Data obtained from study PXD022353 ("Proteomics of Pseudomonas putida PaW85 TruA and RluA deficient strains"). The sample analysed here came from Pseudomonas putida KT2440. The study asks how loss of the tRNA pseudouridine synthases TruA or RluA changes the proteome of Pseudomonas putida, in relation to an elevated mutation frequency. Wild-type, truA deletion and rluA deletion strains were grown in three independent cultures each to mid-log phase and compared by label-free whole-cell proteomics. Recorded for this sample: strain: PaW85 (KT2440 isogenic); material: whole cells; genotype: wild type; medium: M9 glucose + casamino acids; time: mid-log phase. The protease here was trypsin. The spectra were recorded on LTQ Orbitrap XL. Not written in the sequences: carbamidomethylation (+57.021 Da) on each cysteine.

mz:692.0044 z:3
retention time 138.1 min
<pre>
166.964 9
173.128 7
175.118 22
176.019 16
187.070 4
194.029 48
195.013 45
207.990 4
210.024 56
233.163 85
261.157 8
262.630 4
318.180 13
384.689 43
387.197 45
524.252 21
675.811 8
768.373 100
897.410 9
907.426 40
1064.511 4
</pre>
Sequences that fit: {"FIGMGEKTEALEPFHPDR": "90%"}
Modifications: none
Chemical formula: C93H140N24O28S
Precursor error: -3.7 ppm
Explained intensity: 67%
Cleavages seen: 8 of 17
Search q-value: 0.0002
Source protein: Signal recognition particle protein (ffh, Q88MV7)
Residues whose order the peaks leave open: F1-I2, M4-A10, P13-F14, P16-D17
Explained peaks:
m/z 175.118: y(1)
m/z 387.197: y(3)
m/z 524.252: y(4)
m/z 262.630: y(4)++
m/z 768.373: y(6)
m/z 384.689: y(6)++
m/z 897.410: y(7)
m/z 907.426: y(16)++
m/z 261.157: b(2)
m/z 318.180: b(3)
m/z 1064.511: b(10)
m/z 233.163: a(2)
m/z 187.070: int GE